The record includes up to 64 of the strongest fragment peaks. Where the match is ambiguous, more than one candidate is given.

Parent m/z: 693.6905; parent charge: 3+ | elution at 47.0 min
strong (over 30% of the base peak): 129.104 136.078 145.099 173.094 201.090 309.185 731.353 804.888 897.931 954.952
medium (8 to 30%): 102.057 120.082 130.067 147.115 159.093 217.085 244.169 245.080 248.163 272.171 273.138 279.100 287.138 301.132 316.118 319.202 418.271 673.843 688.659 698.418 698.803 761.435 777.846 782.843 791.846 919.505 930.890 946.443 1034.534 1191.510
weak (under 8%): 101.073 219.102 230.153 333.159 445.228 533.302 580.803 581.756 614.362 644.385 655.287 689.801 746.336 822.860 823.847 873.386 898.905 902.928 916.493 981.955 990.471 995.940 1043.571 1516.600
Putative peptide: LKDLEVM[+15.9949]AEDGTFEQLPK
Match probability: 90%
Modifications: oxidation on M7
Elemental formula: C91H147N21O32S
Share of listed intensity explained: 19%
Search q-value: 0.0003
Residues whose order the peaks leave open: L1-V6, M7-A8, G11-T12, E14-L16
Explained peaks: 129.104 -> y1-H2O, 102.057 -> imm. E, 244.169 -> y2, 120.082 -> imm. F, 147.115 -> y1, 761.435 -> y6, 1034.534 -> y9, 919.505 -> y8, 698.418 -> b6, 614.362 -> y5, 101.073 -> imm. Q, 916.493 -> b8
Apparently also in the isolation window: TANWFDADRDENLDVATK/3 at m/z 694.33, with 173.094 -> b2, 248.163 -> y2, 287.138 -> b3, 319.202 -> y3, 418.271 -> y4, 533.302 -> y5

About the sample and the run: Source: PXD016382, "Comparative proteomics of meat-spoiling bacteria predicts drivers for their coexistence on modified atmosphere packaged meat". The sample: material: bacterial cells; medium: meat simulation medium; time: exponential growth phase. Digestion of the proteins employed trypsin. Run on Q Exactive HF-X, fragmented with HCD.